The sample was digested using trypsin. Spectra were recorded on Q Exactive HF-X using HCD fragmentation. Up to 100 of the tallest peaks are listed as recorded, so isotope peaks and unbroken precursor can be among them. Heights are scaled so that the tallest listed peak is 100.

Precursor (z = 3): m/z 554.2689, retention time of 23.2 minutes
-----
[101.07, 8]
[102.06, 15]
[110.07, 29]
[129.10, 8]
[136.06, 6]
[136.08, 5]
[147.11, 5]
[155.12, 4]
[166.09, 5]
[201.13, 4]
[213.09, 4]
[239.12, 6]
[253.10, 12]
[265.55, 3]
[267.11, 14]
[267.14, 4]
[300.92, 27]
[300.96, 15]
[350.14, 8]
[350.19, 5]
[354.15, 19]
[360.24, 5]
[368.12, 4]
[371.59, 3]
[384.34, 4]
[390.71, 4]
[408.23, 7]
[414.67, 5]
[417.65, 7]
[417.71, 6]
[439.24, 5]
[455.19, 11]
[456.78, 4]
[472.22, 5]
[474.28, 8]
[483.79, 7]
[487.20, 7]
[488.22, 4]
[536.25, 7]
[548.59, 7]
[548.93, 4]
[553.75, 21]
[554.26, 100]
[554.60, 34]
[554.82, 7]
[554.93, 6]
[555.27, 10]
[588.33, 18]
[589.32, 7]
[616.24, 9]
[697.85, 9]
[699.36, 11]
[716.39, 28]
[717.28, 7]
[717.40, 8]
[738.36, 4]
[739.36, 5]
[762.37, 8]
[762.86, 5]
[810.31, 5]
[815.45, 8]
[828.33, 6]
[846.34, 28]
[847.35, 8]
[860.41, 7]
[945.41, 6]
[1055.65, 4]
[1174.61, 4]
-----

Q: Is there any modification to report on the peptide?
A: No, nothing to report.

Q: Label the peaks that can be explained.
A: 147.11 is y1+ +K; 360.24 is y3+ +GR; 474.28 is y4+ +N; 588.33 is y5+ +N; 716.39 is y6+ +Q; 815.45 is y7+ +V; 408.23 is y7++; 1174.61 is y10+ +ETE; 697.85 is y12++ +GY; 762.37 is y13++ +E; 267.11 is b2+ +HE; 487.20 is b4+ +GY; 616.24 is b5+ +E; 846.34 is b7+ +TE; 945.41 is b8+ +V; 129.10 is y1-H2O+; 699.36 is y6-NH3+; 350.19 is y6-NH3++; 350.14 is b6-H2O++; 828.33 is b7-H2O+; 414.67 is b7-H2O++; 239.12 is a2+; 548.59 is precursor-NH3+++; 101.07 is immonium Q; 102.06 is immonium E; 110.07 is immonium H; 136.08 is immonium Y; 548.93 is precursor-NH3+++ iso1; 847.35 is b7+ iso1

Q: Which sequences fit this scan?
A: HEGYETEVQNNGRK
Probability correct: 0.99

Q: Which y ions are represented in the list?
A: y1, y3, y4, y5, y6, y7, y10, y12 and y13.

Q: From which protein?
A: Response regulator transcription factor (RAK27_06570, A0AAW9K3N5, Carnobacterium maltaromaticum), residues 23 to 36.

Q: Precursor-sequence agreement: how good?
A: The expected m/z is 554.2606, making the error +14.9 ppm.

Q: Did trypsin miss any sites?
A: 1 altogether: after R13.